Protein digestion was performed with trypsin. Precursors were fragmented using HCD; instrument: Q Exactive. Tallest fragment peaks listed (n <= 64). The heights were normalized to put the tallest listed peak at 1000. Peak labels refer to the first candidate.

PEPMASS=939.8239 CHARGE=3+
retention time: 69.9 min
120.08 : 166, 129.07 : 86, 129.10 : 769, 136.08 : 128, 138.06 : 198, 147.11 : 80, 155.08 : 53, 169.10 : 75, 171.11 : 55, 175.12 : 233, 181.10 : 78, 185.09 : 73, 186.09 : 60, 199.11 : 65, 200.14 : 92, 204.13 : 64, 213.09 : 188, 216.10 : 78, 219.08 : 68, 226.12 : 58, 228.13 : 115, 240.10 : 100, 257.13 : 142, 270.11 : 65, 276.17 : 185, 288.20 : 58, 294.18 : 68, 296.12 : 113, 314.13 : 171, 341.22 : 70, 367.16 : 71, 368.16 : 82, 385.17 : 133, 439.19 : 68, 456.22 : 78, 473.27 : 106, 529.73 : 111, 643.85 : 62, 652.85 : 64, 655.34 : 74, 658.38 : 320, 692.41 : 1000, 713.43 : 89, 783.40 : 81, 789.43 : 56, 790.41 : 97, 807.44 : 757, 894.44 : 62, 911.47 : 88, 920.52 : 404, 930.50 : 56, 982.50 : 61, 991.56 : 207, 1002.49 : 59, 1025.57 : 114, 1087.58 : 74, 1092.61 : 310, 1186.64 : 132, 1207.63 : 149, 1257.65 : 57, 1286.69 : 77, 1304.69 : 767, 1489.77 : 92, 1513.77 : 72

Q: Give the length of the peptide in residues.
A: Residues: 26.

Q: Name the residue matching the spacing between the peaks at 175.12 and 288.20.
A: Taking the difference yields 113.08, in agreement with leucine or isoleucine (L/I), residue mass 113.08.

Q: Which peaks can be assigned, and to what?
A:
* 175.12 = y_1 +R
* 288.20 = y_2 +I
* 692.41 = y_6
* 807.44 = y_7 +N[+0.9840]
* 920.52 = y_8 +L
* 991.56 = y_9 +A
* 1092.61 = y_10 +T
* 1207.63 = y_11 +D
* 1304.69 = y_12 +P
* 652.85 = y_12++
* 1489.77 = y_14 +GQ
* 276.17 = b_2 +FK
* 294.18 = b_5++ +PTL
* 930.50 = b_8 +SQQ
* 1257.65 = b_11 +QQA
* 1513.77 = b_14 +AGQ
* 789.43 = y_7-H2O
* 790.41 = y_7-NH3
* 643.85 = y_12-H2O++
* 129.07 = internal AG
* 171.11 = internal PT-CO
* 181.10 = internal PT-H2O
* 185.09 = internal PD-CO
* 186.09 = internal GQ
* 199.11 = internal PT
* 213.09 = internal PD
* 216.10 = internal SQ
* 226.12 = internal QP
* 257.13 = internal QQ
* 296.12 = internal PDT-H2O
* 314.13 = internal PDT
* 385.17 = internal PDTA
* 456.22 = internal QQQA
* 655.34 = internal PTLSQQ
* 120.08 = Imm-F

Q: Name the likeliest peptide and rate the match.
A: FKPTLSQQQQAAGQPDTALN[+0.9840]GSFIIR
Certainty: 99%